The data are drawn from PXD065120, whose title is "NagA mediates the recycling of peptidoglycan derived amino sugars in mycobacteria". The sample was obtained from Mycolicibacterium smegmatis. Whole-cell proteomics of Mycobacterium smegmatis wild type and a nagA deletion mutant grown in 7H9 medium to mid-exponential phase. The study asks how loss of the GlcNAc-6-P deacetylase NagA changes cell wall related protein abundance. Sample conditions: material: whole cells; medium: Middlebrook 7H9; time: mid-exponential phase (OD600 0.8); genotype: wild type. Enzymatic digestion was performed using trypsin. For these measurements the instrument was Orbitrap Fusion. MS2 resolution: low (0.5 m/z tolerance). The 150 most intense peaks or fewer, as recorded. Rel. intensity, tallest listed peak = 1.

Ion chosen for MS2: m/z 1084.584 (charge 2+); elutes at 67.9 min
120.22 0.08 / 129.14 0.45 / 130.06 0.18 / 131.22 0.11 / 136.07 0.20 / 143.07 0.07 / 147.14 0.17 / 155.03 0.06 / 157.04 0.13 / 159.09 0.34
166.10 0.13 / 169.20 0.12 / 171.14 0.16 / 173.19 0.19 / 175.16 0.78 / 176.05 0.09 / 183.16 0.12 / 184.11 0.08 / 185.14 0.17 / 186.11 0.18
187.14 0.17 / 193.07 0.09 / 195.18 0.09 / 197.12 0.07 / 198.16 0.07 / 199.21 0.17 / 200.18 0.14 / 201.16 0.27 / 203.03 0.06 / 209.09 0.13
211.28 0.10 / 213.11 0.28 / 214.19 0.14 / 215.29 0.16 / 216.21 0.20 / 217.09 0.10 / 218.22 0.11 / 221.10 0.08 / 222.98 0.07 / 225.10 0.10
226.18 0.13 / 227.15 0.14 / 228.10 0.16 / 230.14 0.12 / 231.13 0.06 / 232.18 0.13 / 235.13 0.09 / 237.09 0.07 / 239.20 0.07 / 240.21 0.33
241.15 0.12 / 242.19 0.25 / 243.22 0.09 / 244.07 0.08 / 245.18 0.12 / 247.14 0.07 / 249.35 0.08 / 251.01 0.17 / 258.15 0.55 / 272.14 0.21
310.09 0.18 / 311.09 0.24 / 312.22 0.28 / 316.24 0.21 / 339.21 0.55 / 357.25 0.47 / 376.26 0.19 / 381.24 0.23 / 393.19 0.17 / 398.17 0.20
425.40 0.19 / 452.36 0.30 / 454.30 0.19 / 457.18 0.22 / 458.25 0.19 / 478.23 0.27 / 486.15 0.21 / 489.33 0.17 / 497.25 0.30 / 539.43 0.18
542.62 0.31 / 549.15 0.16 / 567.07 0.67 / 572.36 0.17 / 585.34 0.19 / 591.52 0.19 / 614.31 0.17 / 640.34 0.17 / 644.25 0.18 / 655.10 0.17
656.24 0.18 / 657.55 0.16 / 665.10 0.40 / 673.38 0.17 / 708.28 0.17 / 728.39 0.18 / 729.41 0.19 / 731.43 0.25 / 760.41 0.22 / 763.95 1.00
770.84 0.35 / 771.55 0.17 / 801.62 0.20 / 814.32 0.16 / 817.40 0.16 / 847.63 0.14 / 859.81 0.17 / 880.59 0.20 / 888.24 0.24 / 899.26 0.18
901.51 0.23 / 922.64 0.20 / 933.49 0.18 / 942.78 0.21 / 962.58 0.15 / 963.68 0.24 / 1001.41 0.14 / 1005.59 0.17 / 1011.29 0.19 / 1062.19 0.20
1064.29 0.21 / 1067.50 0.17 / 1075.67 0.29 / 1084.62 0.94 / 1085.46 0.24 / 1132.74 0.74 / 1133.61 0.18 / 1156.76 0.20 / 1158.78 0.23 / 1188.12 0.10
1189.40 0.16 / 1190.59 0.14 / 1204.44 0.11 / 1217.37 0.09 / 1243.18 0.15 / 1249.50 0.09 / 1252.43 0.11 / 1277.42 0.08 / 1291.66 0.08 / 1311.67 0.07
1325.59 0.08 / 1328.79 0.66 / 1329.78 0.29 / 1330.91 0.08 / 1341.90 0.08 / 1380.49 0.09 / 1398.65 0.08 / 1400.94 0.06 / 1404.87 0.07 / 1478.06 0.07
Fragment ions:
mz,ion
175.16,y1
1132.74,y10
567.07,y10 2+
1328.79,y12
339.21,b3-H2O
258.15,b2
357.25,b3
665.10,y12 2+
770.84,y14 2+
240.21,b2-H2O
452.36,b4-H2O
1329.78,y12 isotope
1075.67,precursor-H2O 2+
478.23,y4
922.64,y8
591.52,y5
728.39,y6
230.14,a2
120.22,Imm-F
1311.67,y12-NH3
Best candidate: EQVLSAPDPVPLGHHIFGVR
Match probability: 0.99
Modified residues: none
Chemical formula: C99H154N28O27
Intensity explained: 25%
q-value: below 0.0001
Precursor neutral mass: 2167.153 Da
Stretches of unproven order: E1-Q2, L4-A6, P7-D8, P9-V10, P11-L12, G13-H14, F17-V19